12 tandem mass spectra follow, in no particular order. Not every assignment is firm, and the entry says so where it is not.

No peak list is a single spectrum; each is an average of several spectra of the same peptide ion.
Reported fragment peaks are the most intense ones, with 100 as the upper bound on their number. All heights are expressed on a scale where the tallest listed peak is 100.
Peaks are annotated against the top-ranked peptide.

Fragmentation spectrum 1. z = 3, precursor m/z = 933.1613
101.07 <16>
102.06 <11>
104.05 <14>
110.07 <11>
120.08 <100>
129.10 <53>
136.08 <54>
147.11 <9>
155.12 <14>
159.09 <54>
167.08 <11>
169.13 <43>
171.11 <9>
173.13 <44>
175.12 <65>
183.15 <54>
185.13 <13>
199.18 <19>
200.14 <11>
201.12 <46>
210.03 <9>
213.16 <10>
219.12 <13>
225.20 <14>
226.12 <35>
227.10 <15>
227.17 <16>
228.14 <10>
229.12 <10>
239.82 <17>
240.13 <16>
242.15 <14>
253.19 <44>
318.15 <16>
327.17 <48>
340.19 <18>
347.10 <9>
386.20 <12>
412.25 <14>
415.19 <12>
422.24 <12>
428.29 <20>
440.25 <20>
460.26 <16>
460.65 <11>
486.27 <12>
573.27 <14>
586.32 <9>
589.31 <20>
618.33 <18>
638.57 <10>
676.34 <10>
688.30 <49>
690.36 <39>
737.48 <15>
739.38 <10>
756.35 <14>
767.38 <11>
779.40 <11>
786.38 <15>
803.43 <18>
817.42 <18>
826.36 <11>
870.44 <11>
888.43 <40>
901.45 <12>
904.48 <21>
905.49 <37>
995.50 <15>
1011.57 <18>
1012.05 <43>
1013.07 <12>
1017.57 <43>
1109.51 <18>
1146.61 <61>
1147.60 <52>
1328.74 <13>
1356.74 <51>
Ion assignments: 175.12 -> y_1 +R; 460.26 -> y_3 +WV; 589.31 -> y_4 +E; 690.36 -> y_5 +T; 803.43 -> y_6 +L; 904.48 -> y_7 +T; 1017.57 -> y_8 +L; 1146.61 -> y_9 +E; 1356.74 -> y_11 +PI; 201.12 -> b_2 +SL; 240.13 -> b_3-H2O; 327.17 -> b_4-H2O; 440.25 -> b_5-H2O; 173.13 -> a_2; 340.19 -> internal-PIE; 102.06 -> immonium E; 104.05 -> immonium M; 159.09 -> immonium W; 1147.60 -> y_9 iso1
Best candidate: SLGSLPVVPLSM[Oxidation]EN[Deamidated]PIELTLTEWVR (0.90)
Formula: C126H205N29O40S
Backbone bonds with an ion: 10 of 24
Residues the ladder does not order: S1-L2, G3-N14, P15-I16, W23-V24

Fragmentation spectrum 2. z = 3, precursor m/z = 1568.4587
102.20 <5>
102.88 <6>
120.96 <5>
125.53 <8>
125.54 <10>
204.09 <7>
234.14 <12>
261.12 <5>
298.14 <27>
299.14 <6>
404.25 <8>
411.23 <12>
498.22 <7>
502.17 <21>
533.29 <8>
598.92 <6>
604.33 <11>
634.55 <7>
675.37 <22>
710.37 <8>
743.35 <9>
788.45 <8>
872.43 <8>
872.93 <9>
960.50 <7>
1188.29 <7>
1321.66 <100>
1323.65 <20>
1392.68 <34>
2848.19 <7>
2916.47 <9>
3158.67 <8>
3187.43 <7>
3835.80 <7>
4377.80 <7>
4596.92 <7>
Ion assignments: 234.14 -> y_2 +SK; 404.25 -> y_4 +GI; 533.29 -> y_5 +E; 604.33 -> y_6 +A; 675.37 -> y_7 +A; 788.45 -> y_8 +I; 960.50 -> y_10 +GD; 1321.66 -> y_13 +PYT; 1392.68 -> y_14 +A; 743.35 -> b_7; 498.22 -> b_5-H2O; 261.12 -> internal-PY; 298.14 -> internal-PAE; 411.23 -> internal-PAEL; 299.14 -> internal-PAE iso1
Best candidate: SGELEVQGDIQVVQNFVALADLAEFDPAELLAPYTGDIAAEGISK (0.60) or other (0.40)

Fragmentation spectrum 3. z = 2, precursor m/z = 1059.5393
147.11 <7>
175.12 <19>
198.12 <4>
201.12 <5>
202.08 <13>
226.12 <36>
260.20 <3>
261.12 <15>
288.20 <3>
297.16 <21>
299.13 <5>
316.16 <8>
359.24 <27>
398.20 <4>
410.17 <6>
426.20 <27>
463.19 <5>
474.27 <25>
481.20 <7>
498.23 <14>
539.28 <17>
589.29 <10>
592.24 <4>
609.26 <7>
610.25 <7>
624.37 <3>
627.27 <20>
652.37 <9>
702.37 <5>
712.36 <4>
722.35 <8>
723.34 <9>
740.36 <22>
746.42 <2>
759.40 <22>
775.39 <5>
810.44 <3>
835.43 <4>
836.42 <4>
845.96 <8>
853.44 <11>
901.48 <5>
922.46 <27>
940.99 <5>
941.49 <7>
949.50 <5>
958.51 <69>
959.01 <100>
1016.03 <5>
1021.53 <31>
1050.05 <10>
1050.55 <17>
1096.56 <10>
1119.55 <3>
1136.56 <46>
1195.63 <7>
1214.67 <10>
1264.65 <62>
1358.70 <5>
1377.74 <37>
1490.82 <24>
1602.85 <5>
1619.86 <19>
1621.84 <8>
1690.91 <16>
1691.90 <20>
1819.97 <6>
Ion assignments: 175.12 -> y_1 +R; 288.20 -> y_2 +L; 359.24 -> y_3 +A; 474.27 -> y_4 +D; 589.29 -> y_5 +D; 759.40 -> y_7 +GI; 922.46 -> y_8 +Y; 1021.53 -> y_9 +V; 1136.56 -> y_10 +D; 1264.65 -> y_11 +K; 1377.74 -> y_12 +I; 1490.82 -> y_13 +L; 1619.86 -> y_14 +E; 810.44 -> y_14^2; 1690.91 -> y_15 +A; 845.96 -> y_15^2; 958.51 -> y_17^2 +PQ; 949.50 -> y_17-H2O^2; 410.17 -> b_4-H2O; 481.20 -> b_5-H2O; 610.25 -> b_6-H2O; 723.34 -> b_7-H2O; 836.42 -> b_8-H2O; 198.12 -> internal-PQ-CO; 226.12 -> internal-PQ; 297.16 -> internal-PQA; 426.20 -> internal-PQAE; 539.28 -> internal-PQAEL; 652.37 -> internal-PQAELI; 959.01 -> y_17^2 iso1; 1691.90 -> y_15 iso1
Best candidate: SN[Deamidated]PQAELIKDVYGIDDALR (0.80) or SNPQ[Deamidated]AELIKDVYGIDDALR (0.15)
Same sequence; the site is what is uncertain.

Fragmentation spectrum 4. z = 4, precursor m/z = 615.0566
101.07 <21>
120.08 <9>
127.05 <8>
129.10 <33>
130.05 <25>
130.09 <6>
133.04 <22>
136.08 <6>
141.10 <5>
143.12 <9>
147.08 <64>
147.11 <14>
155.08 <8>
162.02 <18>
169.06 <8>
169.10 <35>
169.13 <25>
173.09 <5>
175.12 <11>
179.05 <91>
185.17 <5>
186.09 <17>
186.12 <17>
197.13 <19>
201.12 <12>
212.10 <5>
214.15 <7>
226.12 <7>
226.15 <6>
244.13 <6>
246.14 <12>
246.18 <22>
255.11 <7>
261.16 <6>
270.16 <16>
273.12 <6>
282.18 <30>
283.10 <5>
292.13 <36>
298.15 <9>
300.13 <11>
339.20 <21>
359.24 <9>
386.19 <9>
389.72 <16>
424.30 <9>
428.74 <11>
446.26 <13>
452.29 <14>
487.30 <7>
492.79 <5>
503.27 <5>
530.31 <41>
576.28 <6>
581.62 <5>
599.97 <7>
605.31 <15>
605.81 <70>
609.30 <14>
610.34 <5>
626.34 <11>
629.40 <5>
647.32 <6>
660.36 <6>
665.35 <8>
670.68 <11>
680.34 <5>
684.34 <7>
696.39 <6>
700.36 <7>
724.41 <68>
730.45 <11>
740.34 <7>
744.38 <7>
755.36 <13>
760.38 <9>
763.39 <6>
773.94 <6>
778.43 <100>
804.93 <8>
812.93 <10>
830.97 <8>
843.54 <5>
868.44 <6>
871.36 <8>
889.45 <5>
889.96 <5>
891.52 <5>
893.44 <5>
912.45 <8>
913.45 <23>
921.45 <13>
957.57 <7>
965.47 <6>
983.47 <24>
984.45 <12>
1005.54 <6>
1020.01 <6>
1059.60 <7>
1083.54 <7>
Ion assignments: 179.05 -> y_1 +C[Carbamidomethyl]; 292.13 -> y_2 +I; 760.38 -> b_7; 763.39 -> b_14^2; 812.93 -> b_15^2 +V; 921.45 -> b_17^2 +C[Carbamidomethyl]G; 1083.54 -> b_20^2 +PVQ; 684.34 -> y_12-NH3^2; 912.45 -> b_17-H2O^2; 101.07 -> immonium Q; 133.04 -> immonium C(cam)
Best candidate: RM[Oxidation]EAAGKPTDKPNLVC[Carbamidomethyl]GPVQIC[Carbamidomethyl] (0.90)
Formula: C102H173N31O33S3
Backbone bonds with an ion: 6 of 21
Residues the ladder does not order: R1-K7, P8-L14, C16-G17, P18-Q20

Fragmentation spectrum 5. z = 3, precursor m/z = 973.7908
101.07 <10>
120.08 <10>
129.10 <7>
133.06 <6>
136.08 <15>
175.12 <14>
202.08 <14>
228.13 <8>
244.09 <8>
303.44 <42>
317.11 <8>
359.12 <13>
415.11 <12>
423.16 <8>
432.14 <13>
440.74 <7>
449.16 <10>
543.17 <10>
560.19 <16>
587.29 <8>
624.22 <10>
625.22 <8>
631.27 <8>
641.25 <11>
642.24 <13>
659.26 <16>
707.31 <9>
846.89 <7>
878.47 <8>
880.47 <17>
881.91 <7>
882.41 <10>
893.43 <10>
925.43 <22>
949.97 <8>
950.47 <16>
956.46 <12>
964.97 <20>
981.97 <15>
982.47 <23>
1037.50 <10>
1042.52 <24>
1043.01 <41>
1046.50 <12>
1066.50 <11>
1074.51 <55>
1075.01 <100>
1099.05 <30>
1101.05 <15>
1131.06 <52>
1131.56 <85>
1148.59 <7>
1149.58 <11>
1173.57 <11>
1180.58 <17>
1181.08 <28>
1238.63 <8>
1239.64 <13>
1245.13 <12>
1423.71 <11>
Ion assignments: 175.12 -> y_1 +R; 880.47 -> y_6; 440.74 -> y_6^2; 881.91 -> y_14^2; 925.43 -> y_15^2 +S; 981.97 -> y_16^2 +L; 1074.51 -> y_18^2 +GQ; 1131.06 -> y_19^2 +L; 1180.58 -> y_20^2 +V; 202.08 -> b_2 +SN; 317.11 -> b_3 +D; 432.14 -> b_4 +D; 560.19 -> b_5 +Q; 659.26 -> b_6 +V; 893.43 -> y_15-CH4SO^2; 949.97 -> y_16-CH4SO^2; 1037.50 -> y_17-NH3^2; 1042.52 -> y_18-CH4SO^2; 1099.05 -> y_19-CH4SO^2; 1148.59 -> y_20-CH4SO^2; 415.11 -> b_4-NH3; 543.17 -> b_5-NH3; 641.25 -> b_6-H2O; 642.24 -> b_6-NH3; 631.27 -> a_6; 359.12 -> internal-DDQ; 101.07 -> immonium Q; 136.08 -> immonium Y; 882.41 -> y_14^2 iso1; 950.47 -> y_16-CH4SO^2 iso1; 982.47 -> y_16^2 iso1; 1043.01 -> y_18-CH4SO^2 iso1; 1075.01 -> y_18^2 iso1; 1131.56 -> y_19^2 iso1; 1181.08 -> y_20^2 iso1
Best candidate: SNDDQVLGQLSAGYM[Oxidation]LTDDWRVYTR (0.90)
Formula: C125H191N35O44S
Backbone bonds with an ion: 11 of 24
Residues the ladder does not order: S1-N2, G8-Q9, A12-D19, W20-T24

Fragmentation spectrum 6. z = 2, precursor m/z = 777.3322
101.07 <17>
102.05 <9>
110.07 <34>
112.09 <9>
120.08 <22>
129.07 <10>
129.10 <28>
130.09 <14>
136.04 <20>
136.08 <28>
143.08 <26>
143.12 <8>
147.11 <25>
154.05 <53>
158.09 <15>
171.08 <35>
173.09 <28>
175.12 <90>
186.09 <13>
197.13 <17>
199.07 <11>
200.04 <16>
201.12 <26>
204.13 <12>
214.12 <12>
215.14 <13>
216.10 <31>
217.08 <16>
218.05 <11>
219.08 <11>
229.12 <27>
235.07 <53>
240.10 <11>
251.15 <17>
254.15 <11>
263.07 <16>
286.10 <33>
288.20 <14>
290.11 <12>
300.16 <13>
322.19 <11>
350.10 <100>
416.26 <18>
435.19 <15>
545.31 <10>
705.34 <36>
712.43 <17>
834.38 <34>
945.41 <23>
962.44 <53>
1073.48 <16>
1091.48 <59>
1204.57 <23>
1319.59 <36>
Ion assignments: 175.12 -> y_1 +R; 288.20 -> y_2 +L; 416.26 -> y_3 +Q; 545.31 -> y_4 +E; 705.34 -> y_5 +C[Carbamidomethyl]; 834.38 -> y_6 +E; 962.44 -> y_7 +Q; 1091.48 -> y_8 +E; 1204.57 -> y_9 +L; 1319.59 -> y_10 +D; 235.07 -> b_2 +SM[Oxidation]; 350.10 -> b_3 +D; 158.09 -> y_1-NH3; 945.41 -> y_7-NH3; 1073.48 -> y_8-H2O; 171.08 -> b_2-CH4SO; 286.10 -> b_3-CH4SO; 201.12 -> internal-DL-CO; 229.12 -> internal-DL; 263.07 -> internal-M[Oxidation]D; 101.07 -> immonium Q; 102.05 -> immonium E; 112.09 -> immonium R-NH3
Best candidate: SM[Oxidation]DLEQEC[Carbamidomethyl]EQLR (0.99)
Formula: C60H100N18O26S2
Backbone bonds with an ion: 10 of 11
Residues the ladder does not order: S1-M2

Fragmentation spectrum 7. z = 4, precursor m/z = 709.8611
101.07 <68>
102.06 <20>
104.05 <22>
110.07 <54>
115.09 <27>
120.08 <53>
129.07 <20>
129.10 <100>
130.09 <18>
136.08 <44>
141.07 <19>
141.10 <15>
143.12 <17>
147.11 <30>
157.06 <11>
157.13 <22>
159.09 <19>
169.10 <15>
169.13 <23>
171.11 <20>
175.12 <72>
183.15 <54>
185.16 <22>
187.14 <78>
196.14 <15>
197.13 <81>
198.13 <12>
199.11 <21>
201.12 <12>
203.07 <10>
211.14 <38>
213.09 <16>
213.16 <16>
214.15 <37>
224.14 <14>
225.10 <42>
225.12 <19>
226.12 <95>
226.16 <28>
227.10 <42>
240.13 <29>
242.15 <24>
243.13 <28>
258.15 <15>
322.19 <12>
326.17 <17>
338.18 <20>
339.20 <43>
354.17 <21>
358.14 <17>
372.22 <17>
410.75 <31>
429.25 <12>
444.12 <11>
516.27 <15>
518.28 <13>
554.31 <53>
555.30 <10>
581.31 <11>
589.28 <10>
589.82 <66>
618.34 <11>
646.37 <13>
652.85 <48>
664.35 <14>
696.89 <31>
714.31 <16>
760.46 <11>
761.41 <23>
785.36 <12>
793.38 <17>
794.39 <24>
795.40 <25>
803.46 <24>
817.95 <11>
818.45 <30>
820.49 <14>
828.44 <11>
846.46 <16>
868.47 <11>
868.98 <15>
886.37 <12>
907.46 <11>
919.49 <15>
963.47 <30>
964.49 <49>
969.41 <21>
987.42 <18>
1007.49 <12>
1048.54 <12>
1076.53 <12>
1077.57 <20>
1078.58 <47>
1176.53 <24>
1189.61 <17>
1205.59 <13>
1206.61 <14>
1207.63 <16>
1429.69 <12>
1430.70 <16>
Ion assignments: 175.12 -> y_1 +R; 820.49 -> y_7; 410.75 -> y_7^2; 554.31 -> y_10^2 +GTE; 589.82 -> y_11^2 +A; 646.37 -> y_12^2 +I; 696.89 -> y_13^2 +T; 761.41 -> y_14^2 +E; 817.95 -> y_15^2 +I; 868.47 -> y_16^2 +T; 795.40 -> y_22^3; 225.10 -> b_2 +SH; 338.18 -> b_3 +I; 227.10 -> b_4^2 +N[Deamidated]; 803.46 -> y_7-NH3; 581.31 -> y_11-NH3^2; 714.31 -> b_13-NH3^2; 240.13 -> internal-PAA; 242.15 -> internal-IAG; 322.19 -> internal-AHL; 102.06 -> immonium E; 110.07 -> immonium H; 120.08 -> immonium F; 868.98 -> y_16^2 iso1
Best candidate: SHIN[Deamidated]FDDGTITIETIAGTEPAAHLRR (0.99)
Formula: C122H194N36O42
Backbone bonds with an ion: 12 of 25
Residues the ladder does not order: S1-H2, F5-I10, G17-E19, P20-R25

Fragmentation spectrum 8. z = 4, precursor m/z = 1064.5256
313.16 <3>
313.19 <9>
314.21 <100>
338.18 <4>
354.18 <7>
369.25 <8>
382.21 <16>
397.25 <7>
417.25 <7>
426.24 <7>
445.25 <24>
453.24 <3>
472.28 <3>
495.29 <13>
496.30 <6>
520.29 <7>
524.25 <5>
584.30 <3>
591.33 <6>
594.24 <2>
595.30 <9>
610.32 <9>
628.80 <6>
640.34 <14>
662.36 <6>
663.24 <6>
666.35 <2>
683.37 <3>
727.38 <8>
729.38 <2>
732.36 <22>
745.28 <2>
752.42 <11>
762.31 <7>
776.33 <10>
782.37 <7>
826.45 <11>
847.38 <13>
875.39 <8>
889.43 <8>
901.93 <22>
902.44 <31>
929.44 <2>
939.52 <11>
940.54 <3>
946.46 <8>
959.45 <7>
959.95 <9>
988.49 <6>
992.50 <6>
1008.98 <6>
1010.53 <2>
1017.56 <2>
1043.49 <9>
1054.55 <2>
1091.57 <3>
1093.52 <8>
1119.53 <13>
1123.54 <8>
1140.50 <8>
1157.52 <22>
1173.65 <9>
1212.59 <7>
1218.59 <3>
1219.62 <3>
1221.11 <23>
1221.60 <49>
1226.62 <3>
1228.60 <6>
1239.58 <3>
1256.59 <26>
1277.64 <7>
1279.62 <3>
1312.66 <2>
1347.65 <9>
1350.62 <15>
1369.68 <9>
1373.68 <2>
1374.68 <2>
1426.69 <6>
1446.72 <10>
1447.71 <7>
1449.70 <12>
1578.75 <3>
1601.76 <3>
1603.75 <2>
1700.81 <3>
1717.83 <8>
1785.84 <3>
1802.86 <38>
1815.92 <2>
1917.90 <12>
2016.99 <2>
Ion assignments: 338.18 -> y_2 +YR; 595.30 -> y_4 +AW; 732.36 -> y_5 +H; 847.38 -> y_6 +D; 946.46 -> y_7 +V; 1093.52 -> y_8 +F; 1350.62 -> y_10 +QE; 1449.70 -> y_11 +V; 1802.86 -> y_14 +PQQ; 901.93 -> y_14^2; 1917.90 -> y_15 +D; 959.45 -> y_15^2; 1008.98 -> y_16^2 +V; 1221.11 -> y_20^2; 1277.64 -> y_21^2 +L; 314.21 -> b_3 +SLL; 445.25 -> b_4 +M; 727.38 -> b_8; 826.45 -> b_9 +V; 939.52 -> b_10 +I; 1054.55 -> b_11 +N[Deamidated]; 1226.62 -> b_13 +GD; 1373.68 -> b_14 +F; 929.44 -> y_7-NH3; 1785.84 -> y_14-NH3; 1212.59 -> y_20-NH3^2; 417.25 -> a_4; 354.18 -> internal-PQQ; 382.21 -> internal-PGGAV; 453.24 -> internal-PQQV; 495.29 -> internal-PGGAVI; 496.30 -> internal-PGGAVI iso1; 902.44 -> y_14^2 iso1; 940.54 -> b_10 iso1; 959.95 -> y_15^2 iso1; 1221.60 -> y_20^2 iso1; 1374.68 -> b_14 iso1
Best candidate: SLLMPGGAVIN[Deamidated]GDFNN[Deamidated]VLPVDLVDPQQVQEFVDHAWYR (0.50) or SLLMPGGAVIN[Deamidated]GDFN[Deamidated]NVLPVDLVDPQQVQEFVDHAWYR (0.45)
Same sequence; the site is what is uncertain.

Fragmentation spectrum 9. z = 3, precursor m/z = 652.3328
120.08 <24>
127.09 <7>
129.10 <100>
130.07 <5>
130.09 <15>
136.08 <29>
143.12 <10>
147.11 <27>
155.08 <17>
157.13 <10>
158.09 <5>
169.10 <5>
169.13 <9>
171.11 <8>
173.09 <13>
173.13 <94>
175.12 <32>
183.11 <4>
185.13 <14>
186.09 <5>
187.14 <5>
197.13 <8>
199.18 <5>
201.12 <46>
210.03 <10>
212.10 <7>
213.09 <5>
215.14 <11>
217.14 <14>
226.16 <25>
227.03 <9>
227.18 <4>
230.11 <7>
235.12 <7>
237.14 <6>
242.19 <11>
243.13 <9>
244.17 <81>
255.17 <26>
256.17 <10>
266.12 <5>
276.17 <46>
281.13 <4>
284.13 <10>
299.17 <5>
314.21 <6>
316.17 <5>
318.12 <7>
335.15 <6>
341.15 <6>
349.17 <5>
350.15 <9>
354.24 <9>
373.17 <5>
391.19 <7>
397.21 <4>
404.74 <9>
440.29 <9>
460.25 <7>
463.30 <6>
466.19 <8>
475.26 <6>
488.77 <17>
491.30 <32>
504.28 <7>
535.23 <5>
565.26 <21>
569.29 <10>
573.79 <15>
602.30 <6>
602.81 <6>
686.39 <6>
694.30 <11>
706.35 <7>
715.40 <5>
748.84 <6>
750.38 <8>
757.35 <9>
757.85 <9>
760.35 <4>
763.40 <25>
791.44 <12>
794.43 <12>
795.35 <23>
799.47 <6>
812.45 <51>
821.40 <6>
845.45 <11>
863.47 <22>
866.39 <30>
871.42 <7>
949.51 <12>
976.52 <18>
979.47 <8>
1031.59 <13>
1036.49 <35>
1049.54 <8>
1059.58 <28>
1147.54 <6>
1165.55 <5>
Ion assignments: 175.12 -> y_1 +R; 335.15 -> y_2 +C[Carbamidomethyl]; 466.19 -> y_3 +M; 565.26 -> y_4 +V; 694.30 -> y_5 +E; 795.35 -> y_6 +T; 866.39 -> y_7 +A; 979.47 -> y_8 +L; 1036.49 -> y_9 +G; 757.35 -> y_13^2; 821.40 -> y_14^2 +K; 201.12 -> b_2 +SL; 314.21 -> b_3 +L; 791.44 -> b_7; 460.25 -> b_8^2 +Q; 976.52 -> b_9 +G; 488.77 -> b_9^2; 158.09 -> y_1-NH3; 318.12 -> y_2-NH3; 748.84 -> y_13-NH3^2; 183.11 -> b_2-H2O; 173.13 -> a_2; 299.17 -> internal-QGL; 350.15 -> internal-PDH; 535.23 -> internal-PDHQG; 757.85 -> y_13^2 iso1
Best candidate: SLLKPDHQGLATEVMC[Carbamidomethyl]R (0.99)
Formula: C82H139N25O26S2
Backbone bonds with an ion: 13 of 16
Residues the ladder does not order: S1-L2, P5-H7

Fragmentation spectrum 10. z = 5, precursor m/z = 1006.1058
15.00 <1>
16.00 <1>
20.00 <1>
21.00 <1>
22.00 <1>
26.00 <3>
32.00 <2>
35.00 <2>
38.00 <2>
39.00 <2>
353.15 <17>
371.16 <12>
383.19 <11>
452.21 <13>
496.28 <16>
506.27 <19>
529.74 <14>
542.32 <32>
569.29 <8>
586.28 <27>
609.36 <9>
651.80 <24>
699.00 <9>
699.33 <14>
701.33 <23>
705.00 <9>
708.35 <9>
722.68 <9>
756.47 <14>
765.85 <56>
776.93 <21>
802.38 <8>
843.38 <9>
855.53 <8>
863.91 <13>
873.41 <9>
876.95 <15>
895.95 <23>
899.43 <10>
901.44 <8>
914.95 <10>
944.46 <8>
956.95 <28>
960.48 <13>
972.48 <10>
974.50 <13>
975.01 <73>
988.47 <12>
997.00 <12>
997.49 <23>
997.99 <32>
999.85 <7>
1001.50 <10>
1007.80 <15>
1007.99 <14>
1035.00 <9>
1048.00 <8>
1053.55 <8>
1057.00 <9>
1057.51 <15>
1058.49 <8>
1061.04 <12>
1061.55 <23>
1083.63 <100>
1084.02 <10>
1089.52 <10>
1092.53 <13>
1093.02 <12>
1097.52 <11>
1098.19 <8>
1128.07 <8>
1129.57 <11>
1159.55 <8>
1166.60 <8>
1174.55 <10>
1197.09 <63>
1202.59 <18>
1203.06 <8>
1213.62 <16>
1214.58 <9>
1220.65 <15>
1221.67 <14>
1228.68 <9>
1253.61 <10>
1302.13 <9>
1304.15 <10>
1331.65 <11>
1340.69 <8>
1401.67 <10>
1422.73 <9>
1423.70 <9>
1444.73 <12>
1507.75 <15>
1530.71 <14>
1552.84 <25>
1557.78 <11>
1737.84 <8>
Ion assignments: 756.47 -> y_7; 855.53 -> y_8 +V; 1083.63 -> y_10 +PM; 542.32 -> y_10^2; 1552.84 -> y_15; 776.93 -> y_15^2; 1340.69 -> y_26^2; 843.38 -> b_7; 529.74 -> b_9^2 +SQ; 586.28 -> b_10^2 +I; 651.80 -> b_11^2 +M; 1401.67 -> b_12 +V; 701.33 -> b_12^2; 1530.71 -> b_13 +E; 765.85 -> b_13^2; 863.91 -> b_15^2 +PV; 899.43 -> b_16^2 +A; 956.95 -> b_17^2 +D; 1057.00 -> b_19^2 +VT; 705.00 -> b_19^3; 1092.53 -> b_20^2 +A; 1202.59 -> b_22^2 +YG; 1097.52 -> b_30^3; 1737.84 -> b_32^2 +LA; 997.49 -> b_18-H2O^2; 1048.00 -> b_19-H2O^2; 1084.02 -> b_20-NH3^2; 371.16 -> internal-PGES; 383.19 -> internal-PVAD; 997.99 -> b_18-H2O^2 iso1; 1057.51 -> b_19^2 iso1; 1093.02 -> b_20^2 iso1
Best candidate: RFDETGHSQIMVEPVADVTAYGVVDC[Carbamidomethyl]KGVELAPGESVPMVGVVEKPK (0.90)
Formula: C220H353N57O71S3
Backbone bonds with an ion: 18 of 46
Residues the ladder does not order: R1-H7, S8-Q9, P14-V15, V18-T19, V23-E30, L31-A32, P33-V37, P38-M39, G41-K47

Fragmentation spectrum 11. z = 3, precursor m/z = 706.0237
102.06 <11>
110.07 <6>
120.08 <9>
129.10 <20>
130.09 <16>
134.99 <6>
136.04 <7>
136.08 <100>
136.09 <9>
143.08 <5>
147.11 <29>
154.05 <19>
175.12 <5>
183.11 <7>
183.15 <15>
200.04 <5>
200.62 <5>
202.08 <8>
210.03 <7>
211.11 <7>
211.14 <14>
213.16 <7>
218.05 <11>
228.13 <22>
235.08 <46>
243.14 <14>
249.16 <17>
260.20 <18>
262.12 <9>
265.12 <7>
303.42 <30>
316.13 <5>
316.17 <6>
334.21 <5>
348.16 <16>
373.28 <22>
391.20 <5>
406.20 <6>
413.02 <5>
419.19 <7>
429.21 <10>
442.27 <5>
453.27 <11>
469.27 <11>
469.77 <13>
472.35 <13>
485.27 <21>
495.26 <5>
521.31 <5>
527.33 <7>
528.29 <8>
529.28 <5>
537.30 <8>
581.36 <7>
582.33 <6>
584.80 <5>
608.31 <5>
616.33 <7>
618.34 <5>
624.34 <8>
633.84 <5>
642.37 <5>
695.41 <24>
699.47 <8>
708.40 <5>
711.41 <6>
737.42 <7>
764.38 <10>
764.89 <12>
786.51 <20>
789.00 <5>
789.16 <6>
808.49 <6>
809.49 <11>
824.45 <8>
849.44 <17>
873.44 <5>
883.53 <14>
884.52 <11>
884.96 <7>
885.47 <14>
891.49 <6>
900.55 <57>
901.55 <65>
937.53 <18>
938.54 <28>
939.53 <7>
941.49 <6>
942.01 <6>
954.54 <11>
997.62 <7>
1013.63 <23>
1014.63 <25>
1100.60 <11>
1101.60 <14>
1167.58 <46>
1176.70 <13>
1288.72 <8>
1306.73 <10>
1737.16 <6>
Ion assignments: 147.11 -> y_1 +K; 1167.58 -> y_10; 764.38 -> y_13^2 +FNV; 849.44 -> y_15^2 +GI; 884.96 -> y_16^2 +A; 941.49 -> y_17^2 +I; 235.08 -> b_2 +SM[Oxidation]; 348.16 -> b_3 +I; 419.19 -> b_4 +A; 129.10 -> y_1-H2O; 130.09 -> y_1-NH3; 391.20 -> a_4; 102.06 -> immonium E; 110.07 -> immonium H; 120.08 -> immonium F; 764.89 -> y_13^2 iso1; 885.47 -> y_16^2 iso1
Best candidate: SM[Oxidation]IAGIFNVPAHMINDLEK (0.90)
Formula: C93H150N24O28S2
Backbone bonds with an ion: 6 of 18
Residues the ladder does not order: S1-M2, G5-I6, F7-V9, P10-E18

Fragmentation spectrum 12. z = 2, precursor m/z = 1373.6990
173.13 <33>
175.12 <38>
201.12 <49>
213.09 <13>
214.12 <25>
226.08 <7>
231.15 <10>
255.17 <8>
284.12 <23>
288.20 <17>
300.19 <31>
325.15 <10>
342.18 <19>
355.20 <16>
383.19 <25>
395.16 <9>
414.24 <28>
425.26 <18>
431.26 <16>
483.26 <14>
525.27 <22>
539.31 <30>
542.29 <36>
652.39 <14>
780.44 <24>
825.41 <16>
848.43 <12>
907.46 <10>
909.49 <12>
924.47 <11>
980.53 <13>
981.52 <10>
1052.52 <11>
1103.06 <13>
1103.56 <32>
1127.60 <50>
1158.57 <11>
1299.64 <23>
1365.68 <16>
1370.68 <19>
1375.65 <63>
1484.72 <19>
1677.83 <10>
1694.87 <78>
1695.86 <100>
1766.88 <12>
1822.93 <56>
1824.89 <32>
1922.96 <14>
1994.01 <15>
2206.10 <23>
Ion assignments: 175.12 -> y_1 +R; 288.20 -> y_2 +I; 425.26 -> y_3 +H; 539.31 -> y_4 +N; 652.39 -> y_5 +I; 780.44 -> y_6 +Q; 909.49 -> y_7 +E; 980.53 -> y_8 +A; 1127.60 -> y_9 +F; 1299.64 -> y_11 +GD; 1370.68 -> y_12 +A; 1484.72 -> y_13 +N; 1694.87 -> y_15 +PI; 1822.93 -> y_17 +GA; 1103.06 -> y_21^2; 201.12 -> b_2 +SL; 300.19 -> b_3 +V; 414.24 -> b_4 +N; 542.29 -> b_5 +Q; 825.41 -> b_8 +PDA; 924.47 -> b_9 +V; 981.52 -> b_10 +G; 1052.52 -> b_11 +A; 1766.88 -> b_18; 1677.83 -> y_15-NH3; 1158.57 -> y_22-NH3^2; 525.27 -> b_5-NH3; 907.46 -> b_9-NH3; 173.13 -> a_2; 213.09 -> internal-PD; 214.12 -> internal-VN; 284.12 -> internal-PDA; 342.18 -> internal-VNQ; 383.19 -> internal-PDAV; 1103.56 -> y_21^2 iso1; 1695.86 -> y_15 iso1
Best candidate: SLVNQPDAVGAPINAGDFAEQINHIR (0.99)
Formula: C119H188N36O39
Backbone bonds with an ion: 20 of 25
Residues the ladder does not order: S1-L2, P6-A8, P12-I13, G16-D17

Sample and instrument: The sample comes from Escherichia coli. Method used for fragmentation: HCD.